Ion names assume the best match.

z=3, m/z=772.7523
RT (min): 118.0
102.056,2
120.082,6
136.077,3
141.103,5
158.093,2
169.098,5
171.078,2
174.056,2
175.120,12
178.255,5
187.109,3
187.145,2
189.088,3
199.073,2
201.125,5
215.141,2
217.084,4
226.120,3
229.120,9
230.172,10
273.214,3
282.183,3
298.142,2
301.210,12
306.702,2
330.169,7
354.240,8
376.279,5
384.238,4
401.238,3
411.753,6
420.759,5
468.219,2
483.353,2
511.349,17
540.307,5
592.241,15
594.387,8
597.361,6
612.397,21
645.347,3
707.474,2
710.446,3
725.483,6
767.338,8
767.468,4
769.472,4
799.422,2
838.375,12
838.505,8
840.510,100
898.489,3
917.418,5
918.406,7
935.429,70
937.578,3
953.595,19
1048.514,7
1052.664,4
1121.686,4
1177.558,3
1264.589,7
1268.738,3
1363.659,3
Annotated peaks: 175.12 [y1 +R]; 767.34 [y6]; 838.38 [y7 +A]; 935.43 [y8 +P]; 468.22 [y8²⁺]; 1048.51 [y9 +I]; 1177.56 [y10 +E]; 1264.59 [y11 +S]; 1363.66 [y12 +V]; 301.21 [b1 +(tmt)-A]; 511.35 [b3 +PL]; 612.40 [b4 +T]; 725.48 [b5 +L]; 840.51 [b6 +D]; 953.60 [b7 +I]; 1052.66 [b8 +V]; 1268.74 [b10 +SE]; 158.09 [y1-NH3]; 592.24 [y4-NH3]; 917.42 [y8-H2O]; 918.41 [y8-NH3]; 594.39 [b4-H2O]; 707.47 [b5-H2O]; 1121.69 [b9-H2O]; 273.21 [a1]; 483.35 [a3]; 141.10 [int PA-CO]; 169.10 [int PA]; 187.11 [int VS]; 187.15 [int LT-CO]; 189.09 [int SE-CO]; 199.07 [int SE-H2O]; 201.13 [int LD-CO]; 215.14 [int LT]; 217.08 [int SE]; 226.12 [int PAG]; 229.12 [int LD]; 282.18 [int IPA]; 330.17 [int TLD]; 540.31 [int PLTLD]; 102.06 [imm E]; 230.17 [whole tag]
Proposed sequence: (tmt)-APLTLDIVSEIPAGTW(diox)SER
How sure: strong
Other possibilities: nothing close
Modifications: a TMT 6/10/11-plex tag on the N-terminus and dioxidation on W16
Elemental formula: C100[13C]4H167N24[15N]O34
Calculated monoisotopic mass: 2315.2212 Da
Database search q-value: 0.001
Protein match: Molybdopterin molybdenumtransferase (Dhaf_4098, B8FTL5)

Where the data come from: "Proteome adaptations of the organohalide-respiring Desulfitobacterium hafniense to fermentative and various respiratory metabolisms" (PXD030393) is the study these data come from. This one is from Desulfitobacterium hafniense DCB-2. The sample: strain: DCB-2; material: cells; extract: OFF-Gel peptide fraction; fraction: 01. Enzyme used for proteolysis: trypsin. Acquisition details: instrument Orbitrap Fusion Lumos, fragmentation HCD.